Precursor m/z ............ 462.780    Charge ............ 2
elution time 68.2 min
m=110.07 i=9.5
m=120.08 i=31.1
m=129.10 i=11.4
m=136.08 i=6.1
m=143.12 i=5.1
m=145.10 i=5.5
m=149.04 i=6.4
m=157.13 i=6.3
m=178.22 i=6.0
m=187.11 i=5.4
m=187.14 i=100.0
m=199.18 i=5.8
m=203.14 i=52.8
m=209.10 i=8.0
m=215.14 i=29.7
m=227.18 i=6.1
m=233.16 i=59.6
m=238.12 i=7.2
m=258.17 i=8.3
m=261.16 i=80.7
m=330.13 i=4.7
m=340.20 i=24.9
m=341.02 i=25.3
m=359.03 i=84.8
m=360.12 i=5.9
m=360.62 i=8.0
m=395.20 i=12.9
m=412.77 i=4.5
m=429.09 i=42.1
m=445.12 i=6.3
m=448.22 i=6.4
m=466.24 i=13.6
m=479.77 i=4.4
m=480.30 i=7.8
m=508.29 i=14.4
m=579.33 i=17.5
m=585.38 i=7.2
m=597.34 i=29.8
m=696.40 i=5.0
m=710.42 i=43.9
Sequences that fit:
#1 TLIGSIHAL (0.99)
Mods: none; Chemical formula: C42H73N11O12; Share of listed intensity explained: 39%; Backbone bonds with an ion: 4 of 8; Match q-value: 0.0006; Organism: Homo sapiens; Residues whose order the peaks leave open: T1-L2, G4-I6, A8-L9
Annotation: [(110.07, "immonium H"), (187.14, "a2"), (203.14, "y2"), (215.14, "b2"), (340.20, "y3"), (395.20, "internal GSIH"), (579.33, "y6-H2O"), (597.34, "y6"), (710.42, "y7")]

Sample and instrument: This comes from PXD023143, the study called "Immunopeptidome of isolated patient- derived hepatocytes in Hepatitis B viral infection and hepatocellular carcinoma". The sample comes from Homo sapiens. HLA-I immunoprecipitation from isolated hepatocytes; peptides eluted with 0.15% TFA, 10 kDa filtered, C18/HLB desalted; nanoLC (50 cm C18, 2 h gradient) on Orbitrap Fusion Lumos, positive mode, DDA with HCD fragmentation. Sample conditions: extract: HLA-I bound peptides (immunoprecipitation). Data were acquired on peptides that had not been treated with a protease. MS/MS on Orbitrap Fusion Lumos, fragmentation by HCD.